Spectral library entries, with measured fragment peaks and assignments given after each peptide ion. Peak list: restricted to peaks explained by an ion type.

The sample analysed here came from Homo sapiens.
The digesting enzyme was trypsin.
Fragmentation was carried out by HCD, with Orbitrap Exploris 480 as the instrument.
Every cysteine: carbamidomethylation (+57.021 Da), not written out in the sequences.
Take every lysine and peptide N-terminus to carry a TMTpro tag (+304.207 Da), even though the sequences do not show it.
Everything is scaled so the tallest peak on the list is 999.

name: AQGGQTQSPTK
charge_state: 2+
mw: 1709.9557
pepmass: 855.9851
m/z  rel_int  annotation
305.214  284  intact tag
348.256  194  a1
371.167  42  QGGQ internal
376.251  611  b1
451.320  383  y1
476.315  82  a2
504.310  349  b2
552.368  78  y2
561.332  149  b3
618.354  188  b4
631.410  37  y3-H2O
649.420  999  y3
718.413  104  a5
736.452  526  y4
746.411  347  b5
819.461  60  a6
829.448  47  b6-H2O
847.460  255  b6
864.504  137  y5
947.524  96  a7
957.504  70  b7-H2O
958.491  44  b7-NH3
965.558  187  y6
975.518  375  b7
1034.553  124  a8
1044.539  79  b8-H2O
1045.530  55  b8-NH3
1062.550  335  b8
1150.639  40  y8
1207.661  122  y9
1260.647  46  b10
1318.695  59  y10-NH3
1335.712  54  y10
How sure: 0.99

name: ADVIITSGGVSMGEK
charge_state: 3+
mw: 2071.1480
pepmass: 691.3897
m/z  rel_int  annotation
305.214  375  intact tag
376.251  67  b1
451.320  999  y1
491.278  215  b2
562.353  83  a3
580.364  89  y2
590.347  579  b3
637.384  385  y3
675.437  69  a4
703.431  924  b4
768.424  106  y4
816.515  270  b5
855.457  170  y5
How sure: 0.99

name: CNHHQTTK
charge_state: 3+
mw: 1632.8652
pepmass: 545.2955
m/z  rel_int  annotation
110.071  999  H immonium
266.125  73  HQ internal
305.214  76  intact tag
427.207  38  b4++
451.321  179  y1
465.246  69  b1
491.237  52  b5++
552.370  102  y2
579.288  246  b2
653.417  119  y3
688.352  176  a3
716.347  269  b3
764.447  39  y4-NH3
781.474  102  y4
918.537  39  y5
How sure: 0.99

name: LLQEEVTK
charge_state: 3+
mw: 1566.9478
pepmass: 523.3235
m/z  rel_int  annotation
305.214  800  intact tag
390.304  114  a1
418.298  715  b1
451.320  999  y1
531.382  514  b2
552.367  551  y2
651.436  76  y3
659.440  290  b3
788.483  162  b4
917.525  128  b5
How sure: 0.99

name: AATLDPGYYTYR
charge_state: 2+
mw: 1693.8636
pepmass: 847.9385
m/z  rel_int  annotation
112.087  11  R-NH3 immonium
136.076  94  Y immonium
155.081  32  PG internal
158.092  23  y1-NH3
175.119  105  y1
237.124  17  YT-CO internal
265.118  15  YT internal
305.214  49  intact tag
318.145  71  PGY internal
321.155  31  y2-NH3
338.182  18  y2
348.257  30  a1
376.251  71  b1
422.203  15  y3-NH3
439.230  11  y3
447.288  43  b2
481.208  22  PGYY internal
548.336  40  b3
582.256  15  PGYYT internal
585.266  13  y4-NH3
602.293  12  y4
661.420  26  b4
745.320  12  PGYYTY internal
776.447  142  b5
901.419  29  y7-H2O
902.404  55  y7-NH3
919.430  999  y7
930.520  26  b7
How sure: 0.99